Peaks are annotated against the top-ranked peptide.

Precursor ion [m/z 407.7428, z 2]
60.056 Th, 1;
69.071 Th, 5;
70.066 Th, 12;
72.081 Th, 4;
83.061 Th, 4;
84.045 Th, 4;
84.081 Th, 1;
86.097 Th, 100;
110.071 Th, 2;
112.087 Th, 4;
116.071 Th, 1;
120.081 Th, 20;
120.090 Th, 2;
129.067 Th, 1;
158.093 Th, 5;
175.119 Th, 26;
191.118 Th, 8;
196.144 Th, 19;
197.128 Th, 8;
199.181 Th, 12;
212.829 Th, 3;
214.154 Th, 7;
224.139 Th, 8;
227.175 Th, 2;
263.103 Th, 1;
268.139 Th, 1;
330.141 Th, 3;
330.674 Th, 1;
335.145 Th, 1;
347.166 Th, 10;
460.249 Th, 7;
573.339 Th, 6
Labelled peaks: 175.119 (y1 +R) | 347.166 (y3 +GD) | 460.249 (y4 +I) | 573.339 (y5 +I) | 158.093 (y1-NH3) | 330.141 (y3-NH3) | 224.139 (b2-H2O) | 214.154 (a2) | 199.181 (LI-CO internal) | 227.175 (LI internal) | 84.045 (imm. Q-NH3) | 86.097 (imm. L/I) | 112.087 (imm. R-NH3)
ID: QLIIGDR
Est. probability: 99%
Mods: none; Theoretical neutral mass: 813.4709 Da; Precursor mass error: +0.2 ppm; Intensity explained: 67%; Backbone bonds with an ion: 4 of 6; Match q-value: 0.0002; Order taken from the database: Q1-L2, G5-D6

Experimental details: The sample originates from Microbacterium sp. LEw-1055. Sample details: strain: Viu22. The digestion used trypsin. The peptides were measured on Q Exactive HF.